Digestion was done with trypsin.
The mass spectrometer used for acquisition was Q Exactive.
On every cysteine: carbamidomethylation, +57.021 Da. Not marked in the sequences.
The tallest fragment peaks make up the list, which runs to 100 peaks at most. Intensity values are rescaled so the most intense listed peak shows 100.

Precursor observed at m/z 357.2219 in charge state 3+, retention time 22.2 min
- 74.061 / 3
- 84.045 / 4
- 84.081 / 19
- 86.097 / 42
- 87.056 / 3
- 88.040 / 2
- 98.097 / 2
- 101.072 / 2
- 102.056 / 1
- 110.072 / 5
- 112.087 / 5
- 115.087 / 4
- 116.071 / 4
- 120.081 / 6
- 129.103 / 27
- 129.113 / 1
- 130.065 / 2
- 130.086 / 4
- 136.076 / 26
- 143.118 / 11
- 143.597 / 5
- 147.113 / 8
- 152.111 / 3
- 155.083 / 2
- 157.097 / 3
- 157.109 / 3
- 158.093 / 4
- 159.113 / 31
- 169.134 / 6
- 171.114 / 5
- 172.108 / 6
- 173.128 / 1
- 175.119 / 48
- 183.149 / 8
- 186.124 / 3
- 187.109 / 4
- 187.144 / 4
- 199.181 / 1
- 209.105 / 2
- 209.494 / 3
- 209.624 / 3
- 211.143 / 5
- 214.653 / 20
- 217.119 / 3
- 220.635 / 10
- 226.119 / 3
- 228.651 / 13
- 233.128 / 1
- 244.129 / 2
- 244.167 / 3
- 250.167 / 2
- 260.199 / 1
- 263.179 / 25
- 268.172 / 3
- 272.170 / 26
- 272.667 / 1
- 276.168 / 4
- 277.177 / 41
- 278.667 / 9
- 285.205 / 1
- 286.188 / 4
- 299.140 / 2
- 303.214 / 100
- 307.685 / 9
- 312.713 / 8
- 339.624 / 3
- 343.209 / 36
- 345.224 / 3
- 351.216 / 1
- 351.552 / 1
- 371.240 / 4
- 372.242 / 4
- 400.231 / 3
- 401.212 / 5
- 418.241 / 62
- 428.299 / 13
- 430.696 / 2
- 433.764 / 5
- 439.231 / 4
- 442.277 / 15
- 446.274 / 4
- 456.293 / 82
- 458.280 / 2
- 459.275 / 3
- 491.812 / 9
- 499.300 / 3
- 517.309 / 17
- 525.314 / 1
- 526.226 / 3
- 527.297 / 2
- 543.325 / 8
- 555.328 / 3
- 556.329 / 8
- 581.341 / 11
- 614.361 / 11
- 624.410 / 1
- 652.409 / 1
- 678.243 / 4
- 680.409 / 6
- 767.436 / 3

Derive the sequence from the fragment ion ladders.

Given a precursor m/z of 357.2219 and a charge of 3+, the neutral mass equals 1068.644 Da.

y series from the C-terminal end, starting value H2O + H+ (19.018):
y1 175.119: +156.101 = R
y2 303.214: +128.095 = K
y3 418.241: +115.027 = D
y4 517.309: +99.068 = V
y5 614.361: +97.052 = P
Taking the last y ion from MH+ leaves 455.29 = residues left unassigned

b series, read from the N-terminus, starting from a proton (1.007):
b2 187.109: +186.102 = a gap that could be S + V
b3 343.209: +156.100 = R
b4 456.293: +113.084 = L/I
b6 652.409: +196.116 = a gap that could be P + V
b7 767.436: +115.027 = D
MH+ minus water minus the last b ion: 284.20 = a gap that could be K + R

Reading, N- to C-terminus: [186.102]RLPVDKR (unresolved stretches are given as masses). L is written for L/I.

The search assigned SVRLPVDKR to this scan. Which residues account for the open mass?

- SV: calculated 186.100, observed 186.102
Peptide mass: 1068.640 Da (calculated).

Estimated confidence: 0.99
Peak assignments:
| m/z | ion |
|---|---|
| 84.081 | K-NH3 immonium |
| 86.097 | L/I immonium |
| 88.040 | D immonium |
| 112.087 | R-NH3 immonium |
| 129.113 | R immonium |
| 143.597 | y2-NH3^2 |
| 152.111 | y2^2 |
| 157.109 | y1-H2O |
| 158.093 | y1-NH3 |
| 159.113 | a2 |
| 172.108 | b3^2 |
| 175.119 | y1 |
| 183.149 | int(LP-CO) |
| 187.109 | b2 |
| 209.624 | y3^2 |
| 211.143 | int(LP) |
| 228.651 | b4^2 |
| 244.129 | int(DK) |
| 268.172 | b5-H2O^2 |
| 277.177 | b5^2 |
| 285.205 | y2-H2O |
| 286.188 | y2-NH3 |
| 303.214 | y2 |
| 307.685 | y5^2 |
| 343.209 | b3 |
| 351.216 | parent-H2O^3 |
| 351.552 | parent-H2O^3 isotope |
| 400.231 | y3-H2O |
| 401.212 | y3-NH3 |
| 418.241 | y3 |
| 428.299 | a4 |
| 433.764 | y7-NH3^2 |
| 442.277 | y7^2 |
| 456.293 | b4 |
| 491.812 | y8^2 |
| 499.300 | y4-H2O |
| 517.309 | y4 |
| 614.361 | y5 |
| 652.409 | b6 |
| 767.436 | b7 |